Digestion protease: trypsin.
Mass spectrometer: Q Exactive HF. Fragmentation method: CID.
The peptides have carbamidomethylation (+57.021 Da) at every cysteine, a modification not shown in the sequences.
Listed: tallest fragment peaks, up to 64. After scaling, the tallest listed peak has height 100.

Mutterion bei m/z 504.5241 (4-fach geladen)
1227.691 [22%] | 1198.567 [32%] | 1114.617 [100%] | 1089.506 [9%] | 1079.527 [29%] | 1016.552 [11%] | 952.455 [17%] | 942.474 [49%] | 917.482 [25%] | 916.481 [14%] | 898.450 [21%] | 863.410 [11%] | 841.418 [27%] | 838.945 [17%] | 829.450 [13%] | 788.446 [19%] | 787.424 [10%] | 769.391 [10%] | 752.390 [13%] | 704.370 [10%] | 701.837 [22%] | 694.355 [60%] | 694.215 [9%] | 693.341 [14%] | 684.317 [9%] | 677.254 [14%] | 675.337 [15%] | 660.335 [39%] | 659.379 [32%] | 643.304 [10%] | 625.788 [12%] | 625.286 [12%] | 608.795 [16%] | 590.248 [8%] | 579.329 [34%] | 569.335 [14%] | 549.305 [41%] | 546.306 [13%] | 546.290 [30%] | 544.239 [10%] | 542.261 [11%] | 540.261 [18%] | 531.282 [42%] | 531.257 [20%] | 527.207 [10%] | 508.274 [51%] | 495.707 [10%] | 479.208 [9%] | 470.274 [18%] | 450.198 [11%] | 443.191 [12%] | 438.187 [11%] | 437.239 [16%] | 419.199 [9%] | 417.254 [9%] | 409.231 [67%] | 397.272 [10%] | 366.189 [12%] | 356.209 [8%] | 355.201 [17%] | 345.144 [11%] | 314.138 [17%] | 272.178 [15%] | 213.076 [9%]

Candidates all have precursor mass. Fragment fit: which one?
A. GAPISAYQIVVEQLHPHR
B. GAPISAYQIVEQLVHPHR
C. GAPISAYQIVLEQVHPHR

A, GAPISAYQIVVEQLHPHR. Matched fragment ions of the b and y series: 10 for A, 7 for B and 7 for C.

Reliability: 0.99
Ion assignments:
409.23	y3+
450.20	internal SAYQ
508.27	y8++
546.29	y4+
549.31	y9-NH3++
659.38	y5+
660.34	b7+
787.42	y6+
838.95	y14++
898.45	y7-H2O+
916.48	y7+
1114.62	y9+
1227.69	y10+